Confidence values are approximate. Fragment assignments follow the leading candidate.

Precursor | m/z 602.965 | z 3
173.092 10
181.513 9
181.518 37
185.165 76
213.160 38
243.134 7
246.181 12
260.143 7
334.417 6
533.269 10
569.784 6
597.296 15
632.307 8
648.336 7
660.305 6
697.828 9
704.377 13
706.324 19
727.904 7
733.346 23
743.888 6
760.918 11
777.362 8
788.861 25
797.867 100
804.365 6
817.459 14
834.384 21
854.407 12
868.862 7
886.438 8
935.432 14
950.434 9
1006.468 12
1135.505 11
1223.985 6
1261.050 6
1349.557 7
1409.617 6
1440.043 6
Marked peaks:
* 173.092 = int(AT)
* 185.165 = a(2)
* 213.160 = b(2)
* 243.134 = int(IE)
* 246.181 = y(2)
* 260.143 = int(MK)
* 632.307 = y(12)++
* 697.828 = y(13)++
* 706.324 = y(6)
* 733.346 = y(14)++
* 777.362 = y(7)
* 788.861 = y(15)-H2O++
* 797.867 = y(15)++
* 834.384 = y(8)
* 854.407 = y(16)++
* 935.432 = y(9)
* 1006.468 = y(10)
* 1135.505 = y(11)
Top hit: VIEAMKEATGASEEDVK
Reliability: 99%
PTMs: none | Observed mass: 1805.873 Da | Order not fixed by the main ion series: S12-D15, V16-K17

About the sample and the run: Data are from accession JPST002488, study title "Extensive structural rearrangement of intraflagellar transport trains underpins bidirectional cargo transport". The sample was prepared from Chlamydomonas reinhardtii. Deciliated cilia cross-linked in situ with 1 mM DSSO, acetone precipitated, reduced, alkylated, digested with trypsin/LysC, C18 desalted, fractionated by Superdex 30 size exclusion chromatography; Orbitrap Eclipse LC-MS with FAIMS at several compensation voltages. Recorded for this sample: strain: CC-4422 (dhc1b-3, mt+); genotype: dhc1b-3 temperature-sensitive dynein-2 heavy chain mutant; material: cilia; treatment: 34 °C for 10 hours, in situ DSSO cross-linking; medium: Tris-acetate-phosphate (TAP); extract: DSSO cross-linked peptides, size exclusion chromatography fraction; fraction: SEC C4. The digestion used trypsin. Instrument = Orbitrap Eclipse.